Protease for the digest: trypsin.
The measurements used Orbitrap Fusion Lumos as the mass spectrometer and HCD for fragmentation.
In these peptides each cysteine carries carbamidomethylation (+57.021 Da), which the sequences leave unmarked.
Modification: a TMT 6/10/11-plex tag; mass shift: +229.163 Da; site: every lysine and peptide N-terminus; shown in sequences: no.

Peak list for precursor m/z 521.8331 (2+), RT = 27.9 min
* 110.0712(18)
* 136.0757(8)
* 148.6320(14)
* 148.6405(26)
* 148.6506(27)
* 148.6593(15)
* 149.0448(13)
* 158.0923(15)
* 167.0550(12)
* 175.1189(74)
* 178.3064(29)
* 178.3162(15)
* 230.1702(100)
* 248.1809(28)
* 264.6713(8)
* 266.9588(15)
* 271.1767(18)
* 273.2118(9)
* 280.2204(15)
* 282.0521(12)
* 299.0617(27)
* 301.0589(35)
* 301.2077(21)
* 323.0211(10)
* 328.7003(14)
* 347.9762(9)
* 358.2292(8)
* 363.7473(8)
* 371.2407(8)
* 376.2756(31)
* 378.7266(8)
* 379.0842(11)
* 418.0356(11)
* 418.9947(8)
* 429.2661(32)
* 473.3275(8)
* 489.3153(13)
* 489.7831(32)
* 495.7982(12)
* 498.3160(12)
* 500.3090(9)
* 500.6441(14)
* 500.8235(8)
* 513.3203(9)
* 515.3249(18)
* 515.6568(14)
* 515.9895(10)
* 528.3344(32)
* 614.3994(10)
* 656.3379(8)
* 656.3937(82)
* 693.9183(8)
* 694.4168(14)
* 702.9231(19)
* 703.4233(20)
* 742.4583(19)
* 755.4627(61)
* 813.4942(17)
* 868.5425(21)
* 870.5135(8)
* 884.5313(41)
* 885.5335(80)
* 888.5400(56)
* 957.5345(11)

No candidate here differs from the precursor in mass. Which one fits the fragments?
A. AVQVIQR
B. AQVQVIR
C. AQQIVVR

AQVQVIR, option B. A count of matched b and y ions gives 6 for A, 10 for B and 6 for C.

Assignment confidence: confident, 99%
Peak labels: 158.0923 y1-NH3, 175.1189 y1, 230.1702 cleaved tag, 271.1767 y2-NH3, 273.2118 a1, 301.2077 b1, 429.2661 b2, 513.3203 p-NH3(2+), 515.3249 y4, 528.3344 b3, 614.3994 y5, 656.3937 b4, 742.4583 y6, 755.4627 b5, 868.5425 b6